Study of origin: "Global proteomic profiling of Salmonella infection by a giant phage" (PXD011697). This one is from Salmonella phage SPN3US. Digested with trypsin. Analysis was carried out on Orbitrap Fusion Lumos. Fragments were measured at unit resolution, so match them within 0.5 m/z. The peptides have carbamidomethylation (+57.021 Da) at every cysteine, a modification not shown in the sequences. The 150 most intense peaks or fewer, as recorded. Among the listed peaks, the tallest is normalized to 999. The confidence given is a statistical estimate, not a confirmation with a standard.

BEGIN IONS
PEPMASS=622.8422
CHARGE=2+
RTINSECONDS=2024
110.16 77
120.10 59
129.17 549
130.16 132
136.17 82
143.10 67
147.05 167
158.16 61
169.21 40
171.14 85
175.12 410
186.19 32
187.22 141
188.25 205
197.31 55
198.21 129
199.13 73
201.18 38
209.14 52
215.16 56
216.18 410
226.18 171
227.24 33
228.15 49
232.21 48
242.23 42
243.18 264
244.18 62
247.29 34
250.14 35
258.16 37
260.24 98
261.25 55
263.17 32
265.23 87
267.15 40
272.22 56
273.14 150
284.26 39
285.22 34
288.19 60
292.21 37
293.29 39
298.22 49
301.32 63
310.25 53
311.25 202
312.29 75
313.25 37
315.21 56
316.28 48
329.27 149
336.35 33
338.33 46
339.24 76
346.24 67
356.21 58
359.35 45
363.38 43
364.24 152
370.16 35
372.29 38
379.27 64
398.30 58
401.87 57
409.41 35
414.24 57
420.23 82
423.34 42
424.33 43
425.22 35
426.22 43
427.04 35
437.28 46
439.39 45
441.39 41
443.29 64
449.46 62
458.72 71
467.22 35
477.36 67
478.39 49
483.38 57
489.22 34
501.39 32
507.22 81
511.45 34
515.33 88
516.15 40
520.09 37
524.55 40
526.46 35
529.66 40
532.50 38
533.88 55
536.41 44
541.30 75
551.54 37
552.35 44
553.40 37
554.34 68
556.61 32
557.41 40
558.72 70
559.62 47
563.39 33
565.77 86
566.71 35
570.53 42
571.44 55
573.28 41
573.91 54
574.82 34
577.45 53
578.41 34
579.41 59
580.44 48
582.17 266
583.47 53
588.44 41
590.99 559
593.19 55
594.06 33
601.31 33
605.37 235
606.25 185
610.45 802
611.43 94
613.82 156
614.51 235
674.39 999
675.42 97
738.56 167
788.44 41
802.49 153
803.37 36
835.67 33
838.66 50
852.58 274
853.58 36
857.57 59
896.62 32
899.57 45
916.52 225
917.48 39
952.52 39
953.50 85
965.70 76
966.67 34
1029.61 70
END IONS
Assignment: NTLNKPVVM[+15.9949]GR [99%]
Chemical formula: C52H93N17O16S | Calculated monoisotopic mass: 1243.6707 Da | Error: -0.7 ppm | Explained intensity: 28% | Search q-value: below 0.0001 | Measured neutral mass: 1243.670 Da
Fragment assignments: 175.12 [y1], 232.21 [y2], 379.27 [y3], 674.39 [y6], 802.49 [y7], 916.52 [y8], 1029.61 [y9], 515.33 [y9²⁺], 565.77 [y10²⁺], 216.18 [b2], 329.27 [b3], 443.29 [b4], 571.44 [b5], 158.16 [y1-NH3], 215.16 [y2-NH3], 198.21 [b2-H2O], 311.25 [b3-H2O], 426.22 [b4-NH3], 554.34 [b5-NH3], 188.25 [a2], 613.82 [prec-H2O²⁺], 675.42 [y6 iso1], 803.37 [y7 iso1], 917.48 [y8 iso1]